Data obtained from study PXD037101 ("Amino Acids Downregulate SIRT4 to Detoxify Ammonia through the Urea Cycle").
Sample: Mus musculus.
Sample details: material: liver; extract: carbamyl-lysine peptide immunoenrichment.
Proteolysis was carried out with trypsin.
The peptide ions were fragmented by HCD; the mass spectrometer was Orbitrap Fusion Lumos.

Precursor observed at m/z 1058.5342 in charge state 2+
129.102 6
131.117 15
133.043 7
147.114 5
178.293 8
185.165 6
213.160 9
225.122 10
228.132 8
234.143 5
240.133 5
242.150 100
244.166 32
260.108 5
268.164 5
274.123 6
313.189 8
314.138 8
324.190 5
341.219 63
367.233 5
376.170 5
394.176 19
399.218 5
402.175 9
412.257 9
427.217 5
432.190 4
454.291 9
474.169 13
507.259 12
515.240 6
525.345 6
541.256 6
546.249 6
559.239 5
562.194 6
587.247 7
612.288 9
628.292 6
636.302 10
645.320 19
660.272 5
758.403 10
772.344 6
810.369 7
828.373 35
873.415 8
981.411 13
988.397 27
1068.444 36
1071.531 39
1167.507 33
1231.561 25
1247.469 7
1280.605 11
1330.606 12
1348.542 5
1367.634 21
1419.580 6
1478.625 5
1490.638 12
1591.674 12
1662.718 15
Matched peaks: 147.114 is y1 +K | 244.166 is y2 +P | 645.320 is y6 | 758.403 is y7 +I | 1071.531 is y10 +PTD | 1231.561 is y11 +C(+57.02) | 242.150 is b2 +IQ | 341.219 is b3 +V | 525.345 is b5 +IA | 129.102 is y1-H2O | 628.292 is y6-NH3 | 225.122 is b2-NH3 | 324.190 is b3-NH3 | 185.165 is internal-VI-CO | 213.160 is internal-VI | 228.132 is internal-QV | 260.108 is internal-C(+57.02)V | 412.257 is internal-QVIA | 427.217 is internal-PTDI | 432.190 is internal-ATC(+57.02)V | 474.169 is internal-C(+57.02)PTD | 133.043 is imm. C(cam)
Possible identities:
- IQVIATC(+57.02)VC(+57.02)PTDINATDPK (strong, 90%)
Formula: C89H150N24O31S2 | Explained intensity: 46% | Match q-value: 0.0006 | Precursor neutral mass: 2115.054 Da | Order taken from the database: I1-Q2, I4-A5, T6-V8, P10-D12, N14-D17